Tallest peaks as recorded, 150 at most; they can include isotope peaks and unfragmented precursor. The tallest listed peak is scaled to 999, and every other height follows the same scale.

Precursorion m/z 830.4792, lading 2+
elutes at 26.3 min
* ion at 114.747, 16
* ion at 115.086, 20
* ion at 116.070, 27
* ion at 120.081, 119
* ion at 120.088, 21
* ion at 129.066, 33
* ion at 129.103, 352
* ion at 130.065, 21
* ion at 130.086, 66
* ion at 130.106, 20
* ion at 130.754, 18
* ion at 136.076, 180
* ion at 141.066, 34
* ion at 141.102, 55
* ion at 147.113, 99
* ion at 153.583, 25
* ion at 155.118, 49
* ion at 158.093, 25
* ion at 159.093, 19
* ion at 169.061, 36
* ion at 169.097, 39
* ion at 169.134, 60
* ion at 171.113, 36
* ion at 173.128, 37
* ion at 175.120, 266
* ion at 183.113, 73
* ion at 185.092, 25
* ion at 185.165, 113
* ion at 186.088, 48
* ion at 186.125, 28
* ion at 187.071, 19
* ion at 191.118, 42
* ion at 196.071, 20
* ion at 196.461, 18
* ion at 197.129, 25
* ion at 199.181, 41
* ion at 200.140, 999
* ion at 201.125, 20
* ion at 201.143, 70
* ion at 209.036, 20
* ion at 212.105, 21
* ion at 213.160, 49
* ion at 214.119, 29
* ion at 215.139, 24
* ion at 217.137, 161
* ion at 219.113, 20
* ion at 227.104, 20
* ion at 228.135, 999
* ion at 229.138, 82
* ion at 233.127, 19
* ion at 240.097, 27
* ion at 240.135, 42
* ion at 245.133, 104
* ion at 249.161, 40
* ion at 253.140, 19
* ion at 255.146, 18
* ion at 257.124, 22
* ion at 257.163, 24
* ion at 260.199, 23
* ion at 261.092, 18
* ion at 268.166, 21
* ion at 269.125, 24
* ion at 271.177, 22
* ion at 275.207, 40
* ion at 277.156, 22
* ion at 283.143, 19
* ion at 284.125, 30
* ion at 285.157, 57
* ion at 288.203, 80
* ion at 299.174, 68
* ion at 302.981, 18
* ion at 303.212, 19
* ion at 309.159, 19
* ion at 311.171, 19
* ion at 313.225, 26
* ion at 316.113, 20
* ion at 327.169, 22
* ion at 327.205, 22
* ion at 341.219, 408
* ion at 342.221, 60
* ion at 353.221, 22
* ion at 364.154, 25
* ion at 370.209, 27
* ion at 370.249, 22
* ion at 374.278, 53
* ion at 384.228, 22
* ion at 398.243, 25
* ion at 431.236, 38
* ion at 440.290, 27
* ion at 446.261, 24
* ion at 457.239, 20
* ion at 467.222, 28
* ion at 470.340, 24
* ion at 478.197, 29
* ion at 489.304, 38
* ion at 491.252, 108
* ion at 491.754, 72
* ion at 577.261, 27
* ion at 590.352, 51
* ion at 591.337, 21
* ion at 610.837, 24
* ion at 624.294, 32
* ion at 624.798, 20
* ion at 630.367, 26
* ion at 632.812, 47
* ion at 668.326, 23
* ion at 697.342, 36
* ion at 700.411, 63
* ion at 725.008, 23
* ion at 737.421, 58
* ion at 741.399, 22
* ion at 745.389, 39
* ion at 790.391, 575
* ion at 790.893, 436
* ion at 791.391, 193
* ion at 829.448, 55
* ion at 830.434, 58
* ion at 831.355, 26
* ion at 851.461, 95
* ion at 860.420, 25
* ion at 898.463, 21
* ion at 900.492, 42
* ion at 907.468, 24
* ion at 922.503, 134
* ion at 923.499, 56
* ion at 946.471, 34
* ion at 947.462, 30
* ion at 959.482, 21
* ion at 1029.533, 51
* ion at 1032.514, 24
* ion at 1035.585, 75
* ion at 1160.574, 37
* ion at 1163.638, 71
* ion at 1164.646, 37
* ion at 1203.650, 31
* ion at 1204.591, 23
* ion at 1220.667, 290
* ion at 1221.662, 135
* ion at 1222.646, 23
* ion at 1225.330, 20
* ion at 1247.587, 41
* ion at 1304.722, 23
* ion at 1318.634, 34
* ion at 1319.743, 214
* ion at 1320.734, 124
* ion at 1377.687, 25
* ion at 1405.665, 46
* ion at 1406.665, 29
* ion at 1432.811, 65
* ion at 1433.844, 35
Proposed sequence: NIIVGGAIANFTDVKK (99%)
Elemental formula: C75H126N20O22; Precursor mass error: +5.0 ppm; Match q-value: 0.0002; Precursor neutral mass: 1658.944 Da
Fragment matches:
- b2, 228.135
- a2, 200.140
- b3, 341.219
- y1-H2O, 129.103
- y12, 1220.667
- y13, 1319.743
- y12 isotope, 1221.662
- y8, 922.503
- immonium F, 120.081
- internal-IV-CO, 185.165
- y1, 147.113
- y7, 851.461
- b2 isotope, 229.138
- y9, 1035.585
- y11, 1163.638
- a2 isotope, 201.143
- internal-IAN, 299.174
- y1-NH3, 130.086
- y14, 1432.811
- b3 isotope, 342.221
- y6, 737.421
- internal-VGGA, 285.157
- y8 isotope, 923.499
- y3, 374.278
- y5, 590.352
- internal-IV, 213.160
- internal-AN, 186.088
- y2, 275.207
- y4, 489.304
- y11 isotope, 1164.646
- internal-GA, 129.066
- y12-NH3, 1203.650
- internal-VGG, 214.119
- internal-NFTD, 478.197
- b4, 440.290
- internal-AIAN, 370.209
- a3, 313.225
- internal-AN-CO, 158.093
- y12²⁺, 610.837
- internal-IVGG, 327.205
- y1-H2O isotope, 130.106

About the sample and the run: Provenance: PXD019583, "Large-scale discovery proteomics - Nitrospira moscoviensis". The sample material stems from Nitrospira moscoviensis. The sample: strain: M-1; genome: NZ_CP011801.1; material: cells; medium: NOB mineral salts medium with nitrite; setting: membrane bioreactor, steady state; extract: membrane protein fraction (DDM solubilised). enzyme=trypsin. Run on Q Exactive.